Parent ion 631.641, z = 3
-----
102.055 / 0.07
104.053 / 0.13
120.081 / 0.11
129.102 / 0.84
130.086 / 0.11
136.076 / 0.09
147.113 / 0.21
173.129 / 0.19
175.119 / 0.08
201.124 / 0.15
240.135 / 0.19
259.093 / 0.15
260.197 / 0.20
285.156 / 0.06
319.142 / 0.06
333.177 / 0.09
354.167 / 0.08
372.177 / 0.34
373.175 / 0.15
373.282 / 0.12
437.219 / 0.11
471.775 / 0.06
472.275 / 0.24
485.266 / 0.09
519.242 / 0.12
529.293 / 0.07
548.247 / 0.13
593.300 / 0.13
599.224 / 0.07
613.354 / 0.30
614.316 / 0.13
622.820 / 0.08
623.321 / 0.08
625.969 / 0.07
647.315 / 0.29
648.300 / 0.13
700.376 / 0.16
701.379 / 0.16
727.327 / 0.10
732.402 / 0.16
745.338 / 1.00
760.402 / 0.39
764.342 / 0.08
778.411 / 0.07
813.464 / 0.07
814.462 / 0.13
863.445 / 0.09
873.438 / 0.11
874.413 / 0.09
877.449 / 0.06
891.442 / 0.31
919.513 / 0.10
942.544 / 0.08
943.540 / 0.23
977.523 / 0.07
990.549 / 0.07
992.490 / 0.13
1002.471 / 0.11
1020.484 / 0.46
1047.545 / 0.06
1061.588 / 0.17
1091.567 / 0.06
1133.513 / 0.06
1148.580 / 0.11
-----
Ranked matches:
- DRFEVLMEKPEGEGEK - 99%
Modified residues: none
Chemical formula: C81H129N21O29S
Calculated mass: 1891.8986 Da
Share of listed intensity explained: 58%
From protein: Uncharacterized protein (MMP0422, Q6M049)
Protein positions: 123-138
Protein's organism: Methanococcus maripaludis
Stretches of unproven order: R2-E4, G12-E13, G14-E15
Ions assigned:
* 147.113 = y1
* 333.177 = y3
* 519.242 = y5
* 745.338 = y7
* 373.175 = y7 2+
* 873.438 = y8
* 437.219 = y8 2+
* 1002.471 = y9
* 1133.513 = y10
* 593.300 = y15 3+
* 548.247 = b4
* 647.315 = b5
* 760.402 = b6
* 891.442 = b7
* 1020.484 = b8
* 1148.580 = b9
* 623.321 = b10 2+
* 129.102 = y1-H2O
* 130.086 = y1-NH3
* 727.327 = y7-H2O
* 874.413 = b7-NH3
* 614.316 = b10-H2O 2+
* 732.402 = a6
* 863.445 = a7
* 992.490 = a8
* 625.969 = prec-NH3 3+
* 102.055 = imm(E)
* 104.053 = imm(M)
* 120.081 = imm(F)

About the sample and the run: The study's record names Nitratidesulfovibrio vulgaris str. Hildenborough and Methanococcus maripaludis S2. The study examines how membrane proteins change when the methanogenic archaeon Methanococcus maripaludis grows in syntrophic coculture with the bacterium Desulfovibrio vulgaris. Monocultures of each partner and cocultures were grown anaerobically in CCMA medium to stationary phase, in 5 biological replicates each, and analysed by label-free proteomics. Digestion: trypsin. MS2 spectra: HCD, acquired on Orbitrap Exploris 480.